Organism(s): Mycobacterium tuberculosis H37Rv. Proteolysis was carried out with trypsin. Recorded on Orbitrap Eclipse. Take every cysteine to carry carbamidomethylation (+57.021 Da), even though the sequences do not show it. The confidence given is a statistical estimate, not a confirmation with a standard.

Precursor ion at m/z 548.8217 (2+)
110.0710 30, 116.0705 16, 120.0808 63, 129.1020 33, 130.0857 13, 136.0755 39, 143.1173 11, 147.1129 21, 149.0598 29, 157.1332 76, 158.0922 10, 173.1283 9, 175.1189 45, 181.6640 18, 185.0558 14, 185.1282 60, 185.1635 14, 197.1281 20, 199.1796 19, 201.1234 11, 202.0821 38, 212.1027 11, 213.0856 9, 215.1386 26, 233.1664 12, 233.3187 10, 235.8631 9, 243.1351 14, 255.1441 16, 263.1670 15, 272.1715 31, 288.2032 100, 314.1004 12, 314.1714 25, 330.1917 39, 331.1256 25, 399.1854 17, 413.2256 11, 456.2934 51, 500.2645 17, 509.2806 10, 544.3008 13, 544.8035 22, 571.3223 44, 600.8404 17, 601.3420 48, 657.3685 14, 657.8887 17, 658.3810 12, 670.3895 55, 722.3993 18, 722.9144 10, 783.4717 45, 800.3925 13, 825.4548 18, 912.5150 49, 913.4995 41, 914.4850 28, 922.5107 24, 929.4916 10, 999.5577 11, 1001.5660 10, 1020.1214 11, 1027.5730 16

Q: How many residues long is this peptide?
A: Residues: 10.

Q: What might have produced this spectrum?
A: ALEIVDALPR, probability 0.99

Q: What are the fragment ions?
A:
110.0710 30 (unknown), 116.0705 16 (unknown), 120.0808 63 (unknown), 129.1020 33 (unknown), 130.0857 13 (unknown), 136.0755 39 (unknown), 143.1173 11 (unknown), 147.1129 21 (unknown), 149.0598 29 (unknown), 157.1332 76 (a2), 158.0922 10 (y1-NH3), 173.1283 9 (unknown), 175.1189 45 (y1), 181.6640 18 (unknown), 185.0558 14 (unknown), 185.1282 60 (b2), 185.1635 14 (unknown), 197.1281 20 (unknown), 199.1796 19 (unknown), 201.1234 11 (unknown), 202.0821 38 (unknown), 212.1027 11 (unknown), 213.0856 9 (unknown), 215.1386 26 (unknown), 233.1664 12 (unknown), 233.3187 10 (unknown), 235.8631 9 (unknown), 243.1351 14 (unknown), 255.1441 16 (y2-NH3), 263.1670 15 (unknown), 272.1715 31 (y2), 288.2032 100 (unknown), 314.1004 12 (unknown), 314.1714 25 (b3), 330.1917 39 (unknown), 331.1256 25 (unknown), 399.1854 17 (unknown), 413.2256 11 (unknown), 456.2934 51 (y4), 500.2645 17 (unknown), 509.2806 10 (unknown), 544.3008 13 (unknown), 544.8035 22 (unknown), 571.3223 44 (y5), 600.8404 17 (unknown), 601.3420 48 (unknown), 657.3685 14 (unknown), 657.8887 17 (unknown), 658.3810 12 (unknown), 670.3895 55 (y6), 722.3993 18 (unknown), 722.9144 10 (unknown), 783.4717 45 (y7), 800.3925 13 (unknown), 825.4548 18 (unknown), 912.5150 49 (y8), 913.4995 41 (unknown), 914.4850 28 (unknown), 922.5107 24 (unknown), 929.4916 10 (unknown), 999.5577 11 (unknown), 1001.5660 10 (unknown), 1020.1214 11 (unknown), 1027.5730 16 (unknown)

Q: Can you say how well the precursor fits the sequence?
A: m/z (calc) = 548.8217; error = 0.0 ppm.

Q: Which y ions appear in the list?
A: y1, y2, y4, y5, y6, y7 and y8.

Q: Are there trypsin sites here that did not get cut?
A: Missed sites: 0.

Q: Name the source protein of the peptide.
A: Probable fatty-acid-CoA ligase FadD5 (Fatty-acid-CoA synthetase) (Fatty-acid-CoA synthase) (fadD5, O07411), residues 505 to 514.